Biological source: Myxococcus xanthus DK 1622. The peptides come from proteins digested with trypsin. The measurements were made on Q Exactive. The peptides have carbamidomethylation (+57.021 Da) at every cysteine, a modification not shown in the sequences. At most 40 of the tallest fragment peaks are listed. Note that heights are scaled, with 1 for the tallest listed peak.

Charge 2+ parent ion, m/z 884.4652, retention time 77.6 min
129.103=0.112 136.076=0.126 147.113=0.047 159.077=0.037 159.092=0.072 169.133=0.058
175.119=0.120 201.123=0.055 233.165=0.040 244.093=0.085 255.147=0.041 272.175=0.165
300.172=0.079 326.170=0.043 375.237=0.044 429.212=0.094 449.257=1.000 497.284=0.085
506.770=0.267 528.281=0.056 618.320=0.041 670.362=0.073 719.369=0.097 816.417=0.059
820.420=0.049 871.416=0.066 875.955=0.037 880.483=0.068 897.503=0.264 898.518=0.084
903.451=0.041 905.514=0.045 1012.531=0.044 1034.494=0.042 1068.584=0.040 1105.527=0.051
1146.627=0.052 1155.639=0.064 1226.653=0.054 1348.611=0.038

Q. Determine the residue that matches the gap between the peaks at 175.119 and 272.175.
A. Between the peaks lies a gap of 97.056, matching proline (P), for which the residue mass is 97.053.

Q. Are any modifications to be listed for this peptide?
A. No, there is none to report.

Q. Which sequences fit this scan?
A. WIEVLDDPFRPQPR (prob. 0.99)

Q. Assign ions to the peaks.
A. y7^2 (449.257), y8^2 (506.770), y7 (897.503), y2 (272.175), y1 (175.119), b3 (429.212), y4 (497.284), b2 (300.172), y11^2 (670.362), Imm-W (159.092), y7-NH3 (880.483), b7 (871.416), b4 (528.281), y8 (1012.531), y2-NH3 (255.147), parent-NH3^2 (875.955)

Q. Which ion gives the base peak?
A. Peak at m/z 449.257, assigned y7^2: the last 7 residues (PFRPQPR), charge 2+.

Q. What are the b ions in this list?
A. b2, b3, b4 and b7.